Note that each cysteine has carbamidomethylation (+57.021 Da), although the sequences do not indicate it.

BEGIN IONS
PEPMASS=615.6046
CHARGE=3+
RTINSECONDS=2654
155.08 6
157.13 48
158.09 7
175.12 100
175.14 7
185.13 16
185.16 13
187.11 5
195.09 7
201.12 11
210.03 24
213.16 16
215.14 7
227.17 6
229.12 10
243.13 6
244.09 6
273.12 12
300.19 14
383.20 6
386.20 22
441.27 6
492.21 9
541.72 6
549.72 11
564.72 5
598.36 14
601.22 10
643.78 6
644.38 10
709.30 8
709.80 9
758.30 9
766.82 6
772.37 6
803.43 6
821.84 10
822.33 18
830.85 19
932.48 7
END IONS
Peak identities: y(1) 175.12, y(5) 644.38, y(10)++ 643.78, y(11)++ 709.30, y(12)++ 766.82, y(13)++ 830.85, b(2) 185.13, y(1)-NH3 158.09, y(12)-NH3++ 758.30, y(13)-H2O++ 821.84, y(13)-NH3++ 822.33, a(2) 157.13, int VI-CO 185.16, int EV-CO 201.12, int VI 213.16, int EV 229.12, int QD 244.09, y(11)++ M+1 709.80
Best match: AIQDMFPNMDQEVIR, carrying a calcium ion in place of two protons (+37.947 Da) at an undetermined site
Confidence: toss-up, 40%
Runners-up: none

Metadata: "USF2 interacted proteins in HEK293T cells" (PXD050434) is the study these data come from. Species sampled: Homo sapiens. Experimental condition: strain: HEK293T; material: cells; genotype: overexpression of GFP-USF2; treatment: GFP-Trap pull-down (bait GFP-USF2); extract: GFP-Trap eluate. The digesting enzyme was trypsin. Instrument used: Orbitrap Exploris 240. Fragmentation used: HCD.